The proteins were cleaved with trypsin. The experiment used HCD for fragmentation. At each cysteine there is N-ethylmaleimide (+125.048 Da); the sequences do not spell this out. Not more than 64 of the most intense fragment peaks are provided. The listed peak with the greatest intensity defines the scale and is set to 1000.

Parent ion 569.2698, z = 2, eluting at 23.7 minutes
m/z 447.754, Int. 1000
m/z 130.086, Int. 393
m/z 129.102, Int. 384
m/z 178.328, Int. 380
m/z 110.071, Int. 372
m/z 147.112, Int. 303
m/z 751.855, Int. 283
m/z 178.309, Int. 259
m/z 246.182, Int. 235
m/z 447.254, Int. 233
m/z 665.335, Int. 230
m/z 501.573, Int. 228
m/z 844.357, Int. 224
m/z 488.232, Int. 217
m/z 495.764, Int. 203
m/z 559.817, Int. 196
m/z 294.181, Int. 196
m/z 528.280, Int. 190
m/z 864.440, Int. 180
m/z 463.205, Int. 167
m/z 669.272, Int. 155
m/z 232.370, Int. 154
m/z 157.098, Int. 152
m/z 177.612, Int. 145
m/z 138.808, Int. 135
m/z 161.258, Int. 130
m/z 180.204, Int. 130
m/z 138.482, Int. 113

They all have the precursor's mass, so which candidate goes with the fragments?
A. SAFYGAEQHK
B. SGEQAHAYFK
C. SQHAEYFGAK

B, i.e. SGEQAHAYFK.

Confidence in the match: almost certain
Fragment annotation: 130.09: y(1)-NH3 | 129.10: y(1)-H2O | 110.07: immonium H | 147.11: y(1) | 665.34: y(5) | 844.36: b(8) | 488.23: y(8)-H2O^2 | 294.18: y(2) | 528.28: y(4) | 864.44: y(7)